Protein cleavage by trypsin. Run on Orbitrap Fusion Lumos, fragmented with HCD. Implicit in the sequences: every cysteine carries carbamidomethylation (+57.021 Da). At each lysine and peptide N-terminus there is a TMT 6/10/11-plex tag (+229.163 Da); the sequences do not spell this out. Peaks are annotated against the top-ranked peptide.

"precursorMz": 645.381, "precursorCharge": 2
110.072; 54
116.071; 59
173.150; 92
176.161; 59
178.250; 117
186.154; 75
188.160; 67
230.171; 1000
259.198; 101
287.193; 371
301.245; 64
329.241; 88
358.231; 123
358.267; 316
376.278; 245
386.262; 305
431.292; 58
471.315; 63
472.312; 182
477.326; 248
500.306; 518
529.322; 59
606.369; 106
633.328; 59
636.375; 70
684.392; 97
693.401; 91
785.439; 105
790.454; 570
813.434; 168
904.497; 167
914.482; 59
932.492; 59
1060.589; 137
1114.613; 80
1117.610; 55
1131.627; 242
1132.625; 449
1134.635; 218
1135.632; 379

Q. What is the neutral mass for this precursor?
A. 1288.747 Da = 2 × (m/z − 1.00728).

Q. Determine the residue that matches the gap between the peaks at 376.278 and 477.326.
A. The match is threonine (T): gap 101.048, residue mass 101.048.

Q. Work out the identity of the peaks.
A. 376.278 = y1, 477.326 = y2, 606.369 = y3, 693.401 = y4, 790.454 = y5, 904.497 = y6, 287.193 = b1, 386.262 = b2, 500.306 = b3, 684.392 = b5, 813.434 = b6, 914.482 = b7, 259.198 = a1, 358.267 = a2, 472.312 = a3, 785.439 = a6, 636.375 = precursor-H2O++, 230.171 = whole tag

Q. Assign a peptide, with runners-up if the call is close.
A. GVNPSETK [secure, 99%]

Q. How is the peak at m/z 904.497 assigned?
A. You are looking at y6 at m/z 904.497, which corresponds to the last 6 residues (NPSETK), charge 1+.

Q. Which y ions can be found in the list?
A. y1, y2, y3, y4, y5 and y6.

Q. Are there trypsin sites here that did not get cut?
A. None present.